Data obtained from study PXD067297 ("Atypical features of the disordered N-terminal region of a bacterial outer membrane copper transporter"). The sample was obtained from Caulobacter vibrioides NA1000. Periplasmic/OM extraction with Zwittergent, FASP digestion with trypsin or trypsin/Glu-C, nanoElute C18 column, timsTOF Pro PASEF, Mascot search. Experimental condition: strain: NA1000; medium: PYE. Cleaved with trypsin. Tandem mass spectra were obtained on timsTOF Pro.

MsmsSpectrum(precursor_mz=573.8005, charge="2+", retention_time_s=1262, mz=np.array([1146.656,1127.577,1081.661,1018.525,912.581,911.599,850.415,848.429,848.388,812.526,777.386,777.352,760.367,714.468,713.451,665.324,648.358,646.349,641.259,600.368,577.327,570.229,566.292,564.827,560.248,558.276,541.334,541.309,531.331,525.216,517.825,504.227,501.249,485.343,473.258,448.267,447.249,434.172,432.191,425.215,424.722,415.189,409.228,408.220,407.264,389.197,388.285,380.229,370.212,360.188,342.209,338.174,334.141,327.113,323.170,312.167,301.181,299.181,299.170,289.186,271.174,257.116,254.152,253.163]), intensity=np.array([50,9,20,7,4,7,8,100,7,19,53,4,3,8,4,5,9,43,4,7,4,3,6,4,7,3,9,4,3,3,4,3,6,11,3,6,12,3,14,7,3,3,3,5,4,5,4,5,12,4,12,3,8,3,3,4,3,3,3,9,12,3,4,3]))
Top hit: GAGLAMAQSAAAK
Probability correct: 99%
Modified residues: none | Calculated monoisotopic mass: 1145.5863 Da | Precursor error: +0.1 ppm | Share of listed intensity explained: 44% | Species: Caulobacter vibrioides | Specificity: one end was not made by the enzyme | Residues the ladder does not order: G1-A2, G3-L4, A7-Q8, S9-A10, A11-K13
Ion assignments: 289.186 y3 | 447.249 y5 | 646.349 y7 | 777.386 y8 | 389.197 y8²⁺ | 848.429 y9 | 424.722 y9²⁺ | 1018.525 y11 | 299.170 b4 | 370.212 b5 | 501.249 b6 | 271.174 y3-H2O | 760.367 y8-NH3